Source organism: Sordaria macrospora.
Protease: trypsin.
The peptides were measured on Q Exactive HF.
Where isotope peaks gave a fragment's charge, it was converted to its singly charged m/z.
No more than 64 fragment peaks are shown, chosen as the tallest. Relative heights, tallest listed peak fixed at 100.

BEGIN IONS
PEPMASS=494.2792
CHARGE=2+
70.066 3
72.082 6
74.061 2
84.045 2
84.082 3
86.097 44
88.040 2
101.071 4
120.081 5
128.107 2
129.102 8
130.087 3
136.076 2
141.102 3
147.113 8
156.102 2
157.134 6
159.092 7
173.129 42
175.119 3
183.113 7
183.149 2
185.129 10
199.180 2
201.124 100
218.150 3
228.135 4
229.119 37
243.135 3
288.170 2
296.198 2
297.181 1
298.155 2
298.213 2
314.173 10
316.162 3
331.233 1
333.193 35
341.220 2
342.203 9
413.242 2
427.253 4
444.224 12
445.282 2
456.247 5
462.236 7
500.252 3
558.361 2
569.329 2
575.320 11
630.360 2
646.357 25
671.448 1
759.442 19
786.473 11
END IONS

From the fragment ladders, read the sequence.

Precursor record: m/z 494.2792 | charge 2+ | neutral mass 986.544 Da.

Beginning at water plus a proton (19.018), read the y ions from the C-terminus:
y1 147.113: +128.095 = K
y2 333.193: +186.080 = W
y3 462.236: +129.043 = E
y4 575.320: +113.084 = L/I
y5 646.357: +71.037 = A
y6 759.442: +113.085 = L/I
The last y ion falls 228.11 short of MH+, which corresponds to possibly D + L/I, or E + V, or M + P (order not shown)

We read the b series from the N-terminus, starting from a proton (1.007):
b2 229.119: +228.112 = possibly D + L/I, or E + V, or M + P (order not shown)
b3 342.203: +113.084 = L/I
b4 413.242: +71.039 = A

So far the sequence reads [228.112 Da]LALEWK, with masses in place of the unread parts. Leu and Ile weigh the same, so both are written L.

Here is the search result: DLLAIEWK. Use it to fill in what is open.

228.112 Da is DL, whose residues add up to 228.111.
Total: 986.544 Da calculated, 986.544 Da from the precursor.

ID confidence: 99%
What each peak is: 201.124 = a2; 86.097 = L/I immonium; 229.119 = b2; 333.193 = y2; 646.357 = y5; 759.442 = y6; 444.224 = y3-H2O; 575.320 = y4; 185.129 = internal LA; 314.173 = internal AIE; 342.203 = b3; 129.102 = y1-H2O; 147.113 = y1; 159.092 = W immonium; 462.236 = y3; 157.134 = internal LA-CO; 427.253 = internal LAIE; 130.087 = y1-NH3; 243.135 = internal IE; 500.252 = internal AIEW; 84.082 = K-NH3 immonium; 413.242 = b4; 88.040 = a1; 84.045 = E-H2O immonium; 298.213 = internal LLA